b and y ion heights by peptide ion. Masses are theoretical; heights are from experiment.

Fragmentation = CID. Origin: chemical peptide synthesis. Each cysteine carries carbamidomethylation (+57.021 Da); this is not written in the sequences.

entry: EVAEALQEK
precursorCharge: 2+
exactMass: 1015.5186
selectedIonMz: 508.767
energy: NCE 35
mzs: [147.113, 229.118, 276.155, 300.155, 359.193, 394.711, 404.214, 429.198, 444.245, 500.235, 517.298, 588.335, 613.319, 717.378, 741.378, 788.415, 870.420, 887.483]
intensities: [10, 70, 110, 20, 40, 340, 380, 30, 40, 470, 350, 999, 50, 230, 20, 310, 30, 20]
annotation: ["y1", "b2", "y2", "b3", "y6 2+", "y7 2+", "y3", "b4", "y8 2+", "b5", "y4", "y5", "b6", "y6", "b7", "y7", "b8", "y8"]

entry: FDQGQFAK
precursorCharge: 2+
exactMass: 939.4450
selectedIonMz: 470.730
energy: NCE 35
mzs: [147.113, 218.150, 263.103, 339.682, 365.218, 391.161, 397.196, 448.183, 493.277, 550.298, 576.241, 678.357, 723.310, 793.384, 794.347]
intensities: [100, 130, 490, 200, 240, 200, 40, 70, 60, 699, 140, 999, 50, 260, 180]
annotation: ["y1", "y2", "b2", "y6 2+", "y3", "b3", "y7 2+", "b4", "y4", "y5", "b5", "y6", "b6", "y7", "b7"]

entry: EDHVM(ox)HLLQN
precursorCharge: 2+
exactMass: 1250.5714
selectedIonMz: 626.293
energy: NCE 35
mzs: [261.119, 374.203, 382.136, 383.153, 435.729, 439.695, 481.204, 487.287, 496.237, 504.258, 560.266, 561.772, 765.298, 771.382, 870.450, 878.383, 991.467, 1007.509, 1119.525]
intensities: [90, 60, 30, 10, 10, 20, 30, 80, 100, 160, 999, 50, 30, 50, 30, 100, 280, 20, 20]
annotation: ["y2", "y3", "b3", "b6 2+", "y7 2+", "b7 2+", "b4", "y4", "b8 2+", "y8 2+", "b9 2+", "y9 2+", "b6", "y6", "y7", "b7", "b8", "y8", "b9"]

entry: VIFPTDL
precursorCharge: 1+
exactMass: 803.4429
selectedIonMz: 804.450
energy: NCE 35
mzs: [348.177, 360.228, 445.229, 558.329, 592.298, 673.356]
intensities: [20, 10, 999, 30, 659, 160]
annotation: ["y3", "b3", "y4", "b5", "y5", "b6"]

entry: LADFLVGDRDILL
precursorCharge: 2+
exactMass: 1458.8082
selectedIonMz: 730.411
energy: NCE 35
mzs: [245.186, 300.155, 358.270, 401.227, 447.224, 473.297, 494.267, 551.780, 560.308, 580.837, 608.322, 629.398, 638.351, 659.376, 664.864, 673.869, 716.398, 744.425, 801.446, 831.425, 900.515, 987.526, 1013.599, 1102.553, 1160.667, 1215.637, 1275.694, 1328.721]
intensities: [164, 45, 45, 45, 45, 30, 15, 224, 149, 75, 686, 298, 45, 268, 999, 104, 75, 75, 522, 45, 328, 60, 89, 194, 30, 969, 30, 60]
annotation: ["y2", "b3", "y3", "y7 2+", "b4", "y4", "b9 2+", "b10 2+", "b5", "y10 2+", "b11 2+", "y5", "y11 2+", "b6", "b12 2+", "y12 2+", "b7", "y6", "y7", "b8", "y8", "b9", "y9", "b10", "y10", "b11", "y11", "b12"]

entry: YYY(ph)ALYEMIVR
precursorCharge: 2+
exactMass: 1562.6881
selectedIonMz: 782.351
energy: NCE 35
mzs: [274.187, 327.134, 387.271, 405.713, 462.255, 497.773, 518.312, 570.164, 619.288, 641.201, 647.354, 700.820, 754.285, 810.418, 917.348, 923.502, 994.539, 1046.391, 1177.431, 1237.569, 1290.515, 1389.584, 1400.632]
intensities: [110, 60, 100, 10, 20, 20, 300, 310, 50, 380, 999, 60, 929, 899, 200, 240, 330, 120, 160, 430, 120, 230, 50]
annotation: ["y2", "b2", "y3", "y6 2+", "y7 2+", "y8 2+", "y4", "b3", "y9 2+", "b4", "y5", "y10 2+", "b5", "y6", "b6", "y7", "y8", "b7", "b8", "y9", "b9", "b10", "y10"]

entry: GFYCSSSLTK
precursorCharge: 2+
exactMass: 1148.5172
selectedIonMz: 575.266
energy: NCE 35
mzs: [205.097, 248.160, 361.245, 368.160, 391.689, 448.277, 473.221, 528.191, 535.309, 546.755, 615.223, 622.341, 702.255, 782.371, 789.287, 902.371, 945.435, 1003.419]
intensities: [60, 50, 30, 100, 10, 110, 999, 100, 120, 60, 50, 320, 60, 450, 10, 50, 380, 90]
annotation: ["b2", "y2", "y3", "b3", "y7 2+", "y4", "y8 2+", "b4", "y5", "y9 2+", "b5", "y6", "b6", "y7", "b7", "b8", "y8", "b9"]

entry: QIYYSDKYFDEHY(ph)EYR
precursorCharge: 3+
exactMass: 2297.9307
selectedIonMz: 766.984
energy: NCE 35
mzs: [242.150, 338.182, 355.631, 405.213, 424.160, 467.225, 488.682, 546.195, 568.277, 604.785, 619.729, 655.309, 662.298, 701.261, 710.255, 726.820, 765.308, 795.349, 822.822, 847.313, 866.338, 898.430, 916.864, 947.870, 976.356, 981.385, 1029.401, 1062.917, 1085.943, 1091.383, 1238.451, 1323.589]
intensities: [10, 270, 10, 10, 70, 30, 160, 80, 20, 20, 40, 10, 20, 130, 150, 50, 10, 10, 110, 120, 440, 20, 10, 310, 30, 100, 999, 10, 20, 50, 20, 10]
annotation: ["b2", "y2", "y4 2+", "b3", "y5 2+", "y3", "y6 2+", "y7 2+", "b4", "b9 2+", "y8 2+", "b5", "b10 2+", "y9 2+", "y4", "b11 2+", "y10 2+", "b12 2+", "y11 2+", "y5", "y12 2+", "b7", "b13 2+", "y13 2+", "y6", "b14 2+", "y14 2+", "b15 2+", "y15 2+", "y7", "y8", "b10"]